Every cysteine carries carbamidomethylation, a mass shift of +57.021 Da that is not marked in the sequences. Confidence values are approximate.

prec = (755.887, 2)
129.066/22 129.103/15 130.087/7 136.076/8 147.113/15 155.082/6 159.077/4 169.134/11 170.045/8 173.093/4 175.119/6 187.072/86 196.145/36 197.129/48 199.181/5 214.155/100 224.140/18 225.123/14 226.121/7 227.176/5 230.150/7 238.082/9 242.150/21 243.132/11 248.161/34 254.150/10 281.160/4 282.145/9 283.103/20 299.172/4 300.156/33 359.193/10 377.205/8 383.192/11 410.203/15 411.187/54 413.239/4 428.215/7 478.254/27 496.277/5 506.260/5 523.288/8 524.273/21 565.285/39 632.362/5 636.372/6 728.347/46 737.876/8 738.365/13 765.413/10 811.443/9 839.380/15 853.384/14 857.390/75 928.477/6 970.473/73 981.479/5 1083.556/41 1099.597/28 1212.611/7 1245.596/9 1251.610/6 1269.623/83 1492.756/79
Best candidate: QIGELLEYSTETK
P(correct): 99%
Theoretical neutral mass: 1509.7563 Da | Share of listed intensity explained: 72% | Cleavages seen: 11 of 12 | Species: Verticillium dahliae | Precursor neutral mass: 1509.759 Da | Peptide ends: one end was not made by the enzyme
Fragment assignments: y1 = 147.11, y2 = 248.16, y3 = 377.21, y4 = 478.25, y5 = 565.29, y6 = 728.35, y7 = 857.39, y8 = 970.47, y9 = 1083.56, y10 = 1212.61, y11 = 1269.62, b2 = 242.15, b3 = 299.17, b4 = 428.22, y1-H2O = 129.10, y1-NH3 = 130.09, y2-H2O = 230.15, y3-H2O = 359.19, y7-H2O = 839.38, y11-H2O = 1251.61, b2-H2O = 224.14, b2-NH3 = 225.12, b3-H2O = 281.16, b3-NH3 = 282.15, b4-H2O = 410.20, b4-NH3 = 411.19, b5-H2O = 523.29, b5-NH3 = 524.27, b6-H2O = 636.37, b7-H2O = 765.41, b8-H2O = 928.48, b11-H2O = 1245.60, a2 = 214.16, internal GE-CO = 159.08, internal GE = 187.07, internal LL-CO = 199.18, internal LL = 227.18, internal EL = 243.13, internal IGE = 300.16, internal IGEL = 413.24, Imm-Y = 136.08

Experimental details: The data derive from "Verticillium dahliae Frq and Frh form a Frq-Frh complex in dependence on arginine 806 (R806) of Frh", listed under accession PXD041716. Derived from Verticillium dahliae JR2. Experimental condition: strain: JR2; material: mycelium; medium: simulated xylem medium; time: 2 days; extract: GFP pull-down eluate. Digestion of the proteins employed trypsin. The peptides were measured on Q Exactive HF. Fragment m/z values are singly charged equivalents where a charge could be assigned, and as recorded otherwise.